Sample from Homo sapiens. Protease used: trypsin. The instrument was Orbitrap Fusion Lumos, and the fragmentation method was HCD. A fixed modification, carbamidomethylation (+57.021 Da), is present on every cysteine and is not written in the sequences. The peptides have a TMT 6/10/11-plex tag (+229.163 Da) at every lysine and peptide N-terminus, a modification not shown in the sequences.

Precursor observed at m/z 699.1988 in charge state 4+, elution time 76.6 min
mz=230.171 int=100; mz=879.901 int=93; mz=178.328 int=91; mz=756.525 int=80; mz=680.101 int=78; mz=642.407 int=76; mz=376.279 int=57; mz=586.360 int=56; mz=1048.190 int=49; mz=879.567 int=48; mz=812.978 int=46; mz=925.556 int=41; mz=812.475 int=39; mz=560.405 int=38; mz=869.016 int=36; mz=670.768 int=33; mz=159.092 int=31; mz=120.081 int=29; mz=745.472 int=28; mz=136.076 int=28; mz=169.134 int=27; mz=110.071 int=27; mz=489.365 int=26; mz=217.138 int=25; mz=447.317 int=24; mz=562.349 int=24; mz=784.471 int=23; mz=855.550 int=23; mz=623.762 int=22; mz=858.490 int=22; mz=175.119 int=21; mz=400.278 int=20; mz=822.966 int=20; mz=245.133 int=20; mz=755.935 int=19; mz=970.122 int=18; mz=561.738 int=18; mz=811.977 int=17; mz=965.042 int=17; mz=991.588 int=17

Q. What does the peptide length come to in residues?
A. Number of residues: 17.

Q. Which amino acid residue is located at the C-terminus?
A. K, that is, lysine.

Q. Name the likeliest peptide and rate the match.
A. GLWIPEGEKVKIPVAIK, 0.99

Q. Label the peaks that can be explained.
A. 159.092 is immonium W | 230.171 is tag ion | 376.279 is y1 | 400.278 is b2 | 489.365 is y2 | 560.405 is y3 | 561.738 is y9^3 | 586.360 is b3 | 623.762 is y11^3 | 642.407 is b11^3 | 680.101 is b12^3 | 745.472 is b14^3 | 756.525 is y5 | 784.471 is b10^2 | 925.556 is b6 | 1048.190 is y13^2

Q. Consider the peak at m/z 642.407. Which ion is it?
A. For m/z 642.407, the assignment is b11^3: the first 11 residues (GLWIPEGEKVK), charge 3+.